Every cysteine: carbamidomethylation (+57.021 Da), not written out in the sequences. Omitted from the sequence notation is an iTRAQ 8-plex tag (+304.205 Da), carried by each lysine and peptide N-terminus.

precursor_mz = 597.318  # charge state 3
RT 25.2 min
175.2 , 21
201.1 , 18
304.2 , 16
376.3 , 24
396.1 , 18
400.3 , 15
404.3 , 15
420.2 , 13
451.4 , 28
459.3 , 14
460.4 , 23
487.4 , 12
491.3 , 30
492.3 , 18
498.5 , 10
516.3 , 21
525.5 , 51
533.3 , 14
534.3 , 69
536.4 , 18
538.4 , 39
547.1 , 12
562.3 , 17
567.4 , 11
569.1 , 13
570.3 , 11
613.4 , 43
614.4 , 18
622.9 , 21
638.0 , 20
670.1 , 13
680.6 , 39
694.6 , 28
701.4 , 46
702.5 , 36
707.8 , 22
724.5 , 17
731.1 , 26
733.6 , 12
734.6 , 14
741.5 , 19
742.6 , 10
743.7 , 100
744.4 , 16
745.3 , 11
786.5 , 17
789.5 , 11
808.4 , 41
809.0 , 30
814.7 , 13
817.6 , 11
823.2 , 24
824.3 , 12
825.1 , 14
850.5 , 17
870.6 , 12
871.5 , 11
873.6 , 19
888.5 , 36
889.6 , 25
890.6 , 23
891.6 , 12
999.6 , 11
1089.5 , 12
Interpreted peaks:
ion	m/z
y1+	175.2
b1+	376.3
y4+	516.3
b7++	525.5
y5+	613.4
y5+ iso1	614.4
b9++	638.0
b10++	694.6
y12++	707.8
y6+	741.5
y6+ iso1	742.6
b12++	808.4
y7+	870.6
y8+	999.6
Best match: AGSRDEEQPLLDR [very strong]
Modifications: only the fixed ones; Elemental formula: C67[13C]7H124N23[15N]O27; Theoretical neutral mass: 1788.9273 Da; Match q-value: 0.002; Source protein: Sad1 and UNC84 domain containing 1 (Sun1, A0A8I6A5F2); Measured neutral mass: 1788.932 Da

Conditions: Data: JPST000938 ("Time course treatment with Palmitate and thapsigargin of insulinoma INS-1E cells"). Taxon: Rattus rattus. Sample conditions: material: INS-1E insulinoma cells; strain: INS-1E. The digesting enzyme was trypsin. The fragmentation method was CID, and the measurements were made on LTQ Orbitrap Velos. Fragment tolerance: 0.5 m/z.